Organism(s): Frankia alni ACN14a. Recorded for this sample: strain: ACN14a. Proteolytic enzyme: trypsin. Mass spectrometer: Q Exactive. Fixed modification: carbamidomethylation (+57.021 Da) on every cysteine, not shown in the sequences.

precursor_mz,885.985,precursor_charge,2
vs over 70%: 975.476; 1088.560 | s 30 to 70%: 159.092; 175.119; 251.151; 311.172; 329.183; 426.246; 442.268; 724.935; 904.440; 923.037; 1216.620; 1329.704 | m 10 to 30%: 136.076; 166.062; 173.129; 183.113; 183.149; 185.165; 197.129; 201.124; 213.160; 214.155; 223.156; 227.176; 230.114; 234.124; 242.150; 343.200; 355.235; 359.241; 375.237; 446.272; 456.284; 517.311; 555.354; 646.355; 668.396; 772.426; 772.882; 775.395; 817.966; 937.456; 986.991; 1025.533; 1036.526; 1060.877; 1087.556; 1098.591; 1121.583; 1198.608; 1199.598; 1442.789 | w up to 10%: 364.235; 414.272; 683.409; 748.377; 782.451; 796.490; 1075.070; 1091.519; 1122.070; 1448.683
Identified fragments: a2 (173.129), y1 (175.119), b2-H2O (183.113), b2 (201.124), internal-QI-CO (214.155), internal-IL (227.176), internal-TQ (230.114), internal-QI (242.150), b3-H2O (311.172), b3 (329.183), internal-TQI (343.200), internal-QIL (355.235), y3 (375.237), a4 (414.272), b4 (442.268), y4 (446.272), internal-TQIL (456.284), y5 (517.311), b5 (555.354), y6 (646.355), b6 (683.409), y7 (775.395), b7 (796.490), y8 (904.440), y9 (975.476), y10 (1088.560), y11-H2O (1198.608), y11-NH3 (1199.598), y11 (1216.620), y12 (1329.704), y13 (1442.789)
Sequence: VTQILQLAEEEAATVR
Probability correct: 99%
Chemical formula: C76H131N21O27
Calculated mass: 1769.9523 Da
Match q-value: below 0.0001
Protein match: Cellulose-binding protein (FRAAL5914, Q0RDD0)
Residues: 85-100
Taxon: Frankia alni
Order not fixed by the main ion series: V1-T2, T14-V15